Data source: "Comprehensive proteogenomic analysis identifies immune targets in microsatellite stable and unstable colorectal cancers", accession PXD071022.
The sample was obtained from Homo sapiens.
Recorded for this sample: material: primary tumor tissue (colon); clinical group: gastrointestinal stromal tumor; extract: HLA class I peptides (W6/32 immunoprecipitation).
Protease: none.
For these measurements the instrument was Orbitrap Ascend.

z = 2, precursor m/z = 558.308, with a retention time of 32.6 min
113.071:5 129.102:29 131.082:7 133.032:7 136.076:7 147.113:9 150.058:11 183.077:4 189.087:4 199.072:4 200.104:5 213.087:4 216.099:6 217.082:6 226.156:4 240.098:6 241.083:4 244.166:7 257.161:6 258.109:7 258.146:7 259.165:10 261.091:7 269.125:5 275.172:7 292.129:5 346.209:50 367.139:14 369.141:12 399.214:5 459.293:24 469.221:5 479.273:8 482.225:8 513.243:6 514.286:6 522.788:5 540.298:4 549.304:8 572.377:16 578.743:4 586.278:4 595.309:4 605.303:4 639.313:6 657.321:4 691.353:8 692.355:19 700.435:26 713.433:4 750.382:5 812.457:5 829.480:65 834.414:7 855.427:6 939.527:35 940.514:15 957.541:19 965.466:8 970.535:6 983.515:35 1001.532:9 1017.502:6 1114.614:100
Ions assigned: y(1) 147.11; y(2) 275.17; y(3) 346.21; y(4) 459.29; y(5) 572.38; y(6) 700.44; y(7) 829.48; y(8) 957.54; y(8)^2 479.27; y(9)^2 522.79; b(6) 657.32; y(1)-18 129.10; y(2)-18 257.16; y(2)-17 258.15; y(7)-17 812.46; y(8)-18 939.53; y(8)-17 940.51; b(3)-18 269.13; b(6)-18 639.31; a(2) 131.08; precursor-18^2 549.30; int. AQ 200.10; int. SQ 216.10; int. QE-18 240.10; int. QE 258.11
Putative peptide: ASQEQLIAQK
Reliability: almost certain, 99%
Formula: C47H82N14O17; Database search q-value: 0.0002; Taxon: Homo sapiens